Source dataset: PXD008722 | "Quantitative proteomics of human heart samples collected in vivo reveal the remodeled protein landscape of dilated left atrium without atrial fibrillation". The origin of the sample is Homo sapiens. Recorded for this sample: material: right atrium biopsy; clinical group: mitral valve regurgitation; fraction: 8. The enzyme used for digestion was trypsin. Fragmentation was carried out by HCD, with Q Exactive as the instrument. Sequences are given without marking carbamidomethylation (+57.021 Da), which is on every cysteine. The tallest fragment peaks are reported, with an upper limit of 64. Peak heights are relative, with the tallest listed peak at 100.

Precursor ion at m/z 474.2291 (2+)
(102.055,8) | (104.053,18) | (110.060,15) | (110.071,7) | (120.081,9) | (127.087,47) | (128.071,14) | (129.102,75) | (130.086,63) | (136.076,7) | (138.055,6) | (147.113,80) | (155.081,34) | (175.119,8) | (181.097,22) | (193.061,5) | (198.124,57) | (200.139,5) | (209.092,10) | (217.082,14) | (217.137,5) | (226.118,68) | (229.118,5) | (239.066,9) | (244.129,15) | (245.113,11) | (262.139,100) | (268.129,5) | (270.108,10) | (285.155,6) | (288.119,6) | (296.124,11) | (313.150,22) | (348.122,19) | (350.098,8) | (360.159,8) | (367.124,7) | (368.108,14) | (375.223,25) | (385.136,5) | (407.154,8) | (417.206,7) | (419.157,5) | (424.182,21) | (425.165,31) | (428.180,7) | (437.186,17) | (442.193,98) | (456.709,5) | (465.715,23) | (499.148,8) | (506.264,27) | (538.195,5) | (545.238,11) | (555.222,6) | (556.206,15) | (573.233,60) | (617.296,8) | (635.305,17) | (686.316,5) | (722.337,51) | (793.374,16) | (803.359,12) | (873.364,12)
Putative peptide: EPNTMVEK
Estimated confidence: 0.80
Precursor neutral mass: 946.444 Da
Matched peaks:
m/z 147.113: y1
m/z 375.223: y3
m/z 506.264: y4
m/z 442.193: b4
m/z 573.233: b5
m/z 129.102: y1-H2O
m/z 130.086: y1-NH3
m/z 209.092: b2-H2O
m/z 424.182: b4-H2O
m/z 425.165: b4-NH3
m/z 555.222: b5-H2O
m/z 556.206: b5-NH3
m/z 102.055: a1
m/z 313.150: a3
m/z 545.238: a5
m/z 465.715: parent-NH3(2+)
m/z 360.159: internal MVE
m/z 104.053: M immonium